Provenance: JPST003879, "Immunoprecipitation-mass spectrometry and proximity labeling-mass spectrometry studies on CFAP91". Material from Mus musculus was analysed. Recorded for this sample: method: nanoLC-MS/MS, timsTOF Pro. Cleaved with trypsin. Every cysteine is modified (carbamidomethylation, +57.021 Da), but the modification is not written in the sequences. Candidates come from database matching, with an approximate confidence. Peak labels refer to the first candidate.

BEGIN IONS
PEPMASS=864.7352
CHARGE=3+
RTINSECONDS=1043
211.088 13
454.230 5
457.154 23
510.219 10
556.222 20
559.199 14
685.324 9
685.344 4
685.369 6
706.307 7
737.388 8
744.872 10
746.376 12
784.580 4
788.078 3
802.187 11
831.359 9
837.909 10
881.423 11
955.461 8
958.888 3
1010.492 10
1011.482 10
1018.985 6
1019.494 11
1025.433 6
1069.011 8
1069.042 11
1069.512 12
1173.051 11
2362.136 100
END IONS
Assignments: 685.369 [y6], 744.872 [y13(2+)], 837.909 [y14(2+)], 881.423 [y15(2+)], 1018.985 [y17(2+)], 2362.136 [y20], 457.154 [b4], 556.222 [b5], 831.359 [b7], 1010.492 [y17-NH3(2+)], 1173.051 [y20-NH3(2+)], 454.230 [PEVQ internal], 1019.494 [y17(2+) iso1]
Proposed peptide: DDPEVQFSWFVDDVEVHTAQTK (confidence 90%)
Modifications: none
Formula: C116H166N28O40
Error: +0.8 ppm
Backbone bonds with an ion: 7 of 21
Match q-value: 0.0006
Stretches of unproven order: P3-E4, Q6-F7, F10-V16, H17-K22